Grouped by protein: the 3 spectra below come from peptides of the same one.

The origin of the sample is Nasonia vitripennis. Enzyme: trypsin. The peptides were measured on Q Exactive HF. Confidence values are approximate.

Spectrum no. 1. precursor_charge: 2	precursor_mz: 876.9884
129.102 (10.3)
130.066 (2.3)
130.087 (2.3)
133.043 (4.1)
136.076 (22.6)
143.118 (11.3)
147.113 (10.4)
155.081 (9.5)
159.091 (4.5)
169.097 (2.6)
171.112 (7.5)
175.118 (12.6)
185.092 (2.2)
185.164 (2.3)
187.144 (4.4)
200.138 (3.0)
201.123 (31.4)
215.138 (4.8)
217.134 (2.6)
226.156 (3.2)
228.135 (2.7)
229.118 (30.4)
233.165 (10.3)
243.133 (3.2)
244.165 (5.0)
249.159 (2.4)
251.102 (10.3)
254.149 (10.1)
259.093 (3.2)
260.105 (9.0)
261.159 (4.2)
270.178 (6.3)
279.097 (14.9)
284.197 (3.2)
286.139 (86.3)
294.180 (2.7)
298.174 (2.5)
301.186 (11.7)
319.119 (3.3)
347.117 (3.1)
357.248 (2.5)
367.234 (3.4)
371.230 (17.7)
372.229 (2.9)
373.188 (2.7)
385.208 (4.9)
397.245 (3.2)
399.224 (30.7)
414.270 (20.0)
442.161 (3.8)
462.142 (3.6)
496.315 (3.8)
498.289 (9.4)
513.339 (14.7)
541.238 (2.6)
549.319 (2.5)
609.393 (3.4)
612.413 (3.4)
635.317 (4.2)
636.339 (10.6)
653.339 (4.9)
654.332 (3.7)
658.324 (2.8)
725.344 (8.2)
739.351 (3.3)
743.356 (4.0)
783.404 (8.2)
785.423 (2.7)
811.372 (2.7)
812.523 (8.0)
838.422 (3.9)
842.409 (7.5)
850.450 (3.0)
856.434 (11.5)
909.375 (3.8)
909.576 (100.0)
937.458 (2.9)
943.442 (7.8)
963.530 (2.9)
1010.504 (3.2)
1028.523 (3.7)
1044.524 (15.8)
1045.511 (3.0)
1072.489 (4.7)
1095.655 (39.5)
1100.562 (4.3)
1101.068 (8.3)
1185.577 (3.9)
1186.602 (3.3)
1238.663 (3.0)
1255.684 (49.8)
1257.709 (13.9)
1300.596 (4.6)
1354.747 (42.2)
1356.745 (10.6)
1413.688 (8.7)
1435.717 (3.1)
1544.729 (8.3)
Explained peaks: 147.113 = y1 +K; 244.165 = y2 +P; 301.186 = y3 +G; 414.270 = y4 +L; 513.339 = y5 +V; 612.413 = y6 +V; 812.523 = y8 +SL; 909.576 = y9 +P; 1095.655 = y10 +W; 1255.684 = y11 +C(+57.02); 1354.747 = y12 +V; 229.118 = b2 +DI; 286.139 = b3 +G; 399.224 = b4 +I; 498.289 = b5 +V; 658.324 = b6 +C(+57.02); 129.102 = y1-H2O; 130.087 = y1-NH3; 226.156 = y2-H2O; 397.245 = y4-NH3; 496.315 = y5-NH3; 1238.663 = y11-NH3; 201.123 = a2; 371.230 = a4; 143.118 = int IG-CO; 155.081 = int GP; 171.112 = int IG; 185.092 = int PS; 260.105 = int VC(+57.02); 284.197 = int IGI; 298.174 = int PSL; 347.117 = int C(+57.02)W; 367.234 = int VLGP; 373.188 = int IVC(+57.02); 609.393 = int PSLVVL; 133.043 = imm(C(cam)); 159.091 = imm(W)
Proposed peptides:
1) DIGIVC(+57.02)WPSLVVLGPK (very high, 99%)

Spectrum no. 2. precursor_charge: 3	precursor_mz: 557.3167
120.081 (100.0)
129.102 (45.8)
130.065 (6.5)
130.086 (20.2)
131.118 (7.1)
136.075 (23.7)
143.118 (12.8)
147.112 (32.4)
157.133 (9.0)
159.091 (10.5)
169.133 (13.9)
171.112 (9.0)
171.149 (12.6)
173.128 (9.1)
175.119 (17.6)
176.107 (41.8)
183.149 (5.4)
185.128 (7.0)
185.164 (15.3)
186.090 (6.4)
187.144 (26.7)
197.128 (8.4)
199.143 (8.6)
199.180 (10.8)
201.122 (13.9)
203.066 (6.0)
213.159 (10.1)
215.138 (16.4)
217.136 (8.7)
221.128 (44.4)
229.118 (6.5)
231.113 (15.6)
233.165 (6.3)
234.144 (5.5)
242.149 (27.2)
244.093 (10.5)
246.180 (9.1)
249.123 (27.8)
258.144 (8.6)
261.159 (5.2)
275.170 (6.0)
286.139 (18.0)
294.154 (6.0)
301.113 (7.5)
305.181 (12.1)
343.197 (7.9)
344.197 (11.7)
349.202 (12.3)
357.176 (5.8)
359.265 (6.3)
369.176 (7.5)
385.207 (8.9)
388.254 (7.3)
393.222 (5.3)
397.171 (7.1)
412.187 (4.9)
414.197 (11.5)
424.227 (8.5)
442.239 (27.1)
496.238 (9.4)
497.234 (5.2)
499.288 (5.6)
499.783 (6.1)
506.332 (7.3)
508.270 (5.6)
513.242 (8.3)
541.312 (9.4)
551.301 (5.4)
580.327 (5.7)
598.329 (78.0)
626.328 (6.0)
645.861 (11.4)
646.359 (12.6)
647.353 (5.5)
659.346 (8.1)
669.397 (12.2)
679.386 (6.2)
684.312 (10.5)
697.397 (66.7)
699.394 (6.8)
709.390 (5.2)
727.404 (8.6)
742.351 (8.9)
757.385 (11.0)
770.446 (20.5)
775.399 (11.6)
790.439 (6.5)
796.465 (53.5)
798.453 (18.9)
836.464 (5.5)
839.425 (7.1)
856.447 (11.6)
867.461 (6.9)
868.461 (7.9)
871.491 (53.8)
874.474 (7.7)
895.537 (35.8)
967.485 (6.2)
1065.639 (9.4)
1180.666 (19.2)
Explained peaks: 147.112 = y1 +K; 305.181 = y3 +SA; 442.239 = y4 +H; 541.312 = y5 +V; 598.329 = y6 +G; 697.397 = y7 +V; 349.202 = y7^2; 796.465 = y8 +V; 895.537 = y9 +V; 1065.639 = y11 +GL; 1180.666 = y12 +D; 249.123 = b2 +FT; 775.399 = b7; 129.102 = y1-H2O; 130.086 = y1-NH3; 201.122 = y2-NH3; 424.227 = y4-H2O; 679.386 = y7-H2O; 645.861 = y13-H2O^2; 231.113 = b2-H2O; 344.197 = b3-H2O; 757.385 = b7-H2O; 856.447 = b8-H2O; 221.128 = a2; 143.118 = int GL-CO; 171.112 = int GL; 171.149 = int VV-CO; 185.164 = int LV-CO; 187.144 = int TI-CO; 197.128 = int TI-H2O; 199.143 = int VV; 213.159 = int LV; 215.138 = int TI; 244.093 = int QD; 286.139 = int DGL; 294.154 = int GVH; 301.113 = int QDG; 357.176 = int IQD; 385.207 = int DGLV; 393.222 = int VGVH; 414.197 = int IQDG; 120.081 = imm(F); 646.359 = y13-H2O^2 M+1
Proposed peptides:
1) FTIQDGLVVVGVHSAK (very high, 99%)
Likely co-fragmented peptide: AGITTYFIVK (2+), giving 242.149 = b3; 246.180 = y2; 343.197 = b4; 359.265 = y3; 506.332 = y4; 669.397 = y5; 770.446 = y6; 867.461 = b8; 871.491 = y7

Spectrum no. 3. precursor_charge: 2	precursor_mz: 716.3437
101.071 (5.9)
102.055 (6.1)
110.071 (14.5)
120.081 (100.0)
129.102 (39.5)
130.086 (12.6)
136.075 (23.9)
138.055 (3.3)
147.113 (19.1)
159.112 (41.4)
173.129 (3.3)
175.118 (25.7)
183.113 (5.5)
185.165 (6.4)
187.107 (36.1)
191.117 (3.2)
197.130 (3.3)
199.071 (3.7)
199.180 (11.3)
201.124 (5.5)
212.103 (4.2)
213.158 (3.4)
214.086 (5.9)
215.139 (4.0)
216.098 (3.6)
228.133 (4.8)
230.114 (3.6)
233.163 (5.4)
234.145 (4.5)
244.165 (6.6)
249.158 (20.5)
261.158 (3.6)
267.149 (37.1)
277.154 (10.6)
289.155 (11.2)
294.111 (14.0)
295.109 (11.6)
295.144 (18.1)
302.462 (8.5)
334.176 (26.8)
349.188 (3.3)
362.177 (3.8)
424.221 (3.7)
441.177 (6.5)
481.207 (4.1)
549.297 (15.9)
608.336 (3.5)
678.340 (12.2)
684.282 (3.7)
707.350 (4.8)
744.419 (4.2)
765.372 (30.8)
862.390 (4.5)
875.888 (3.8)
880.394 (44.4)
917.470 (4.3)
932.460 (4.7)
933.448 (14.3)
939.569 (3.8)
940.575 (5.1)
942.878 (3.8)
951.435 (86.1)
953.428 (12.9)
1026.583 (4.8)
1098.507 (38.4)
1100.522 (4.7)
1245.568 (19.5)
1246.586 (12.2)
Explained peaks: 175.118 = y1 +R; 549.297 = y5; 678.340 = y6 +E; 765.372 = y7 +S; 880.394 = y8 +D; 951.435 = y9 +A; 1098.507 = y10 +F; 1245.568 = y11 +F; 187.107 = b2 +SV; 334.176 = b3 +F; 862.390 = y8-H2O; 159.112 = a2; 173.129 = int TV-CO; 183.113 = int TV-H2O; 201.124 = int TV; 267.149 = int FF-CO; 295.144 = int FF; 481.207 = int FFAD; 102.055 = imm(E); 120.081 = imm(F)
Proposed peptides:
1) SVFFADSESSTVR (very high, 99%)

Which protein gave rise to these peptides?
Thioredoxin domain-containing protein (A0A7M7LMU8).

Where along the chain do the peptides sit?
FTIQDGLVVVGVHSAK (181-196), DIGIVCWPSLVVLGPK (230-245), SVFFADSESSTVR (501-513).

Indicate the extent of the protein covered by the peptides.
Sequence coverage: 45/768 residues, 6%.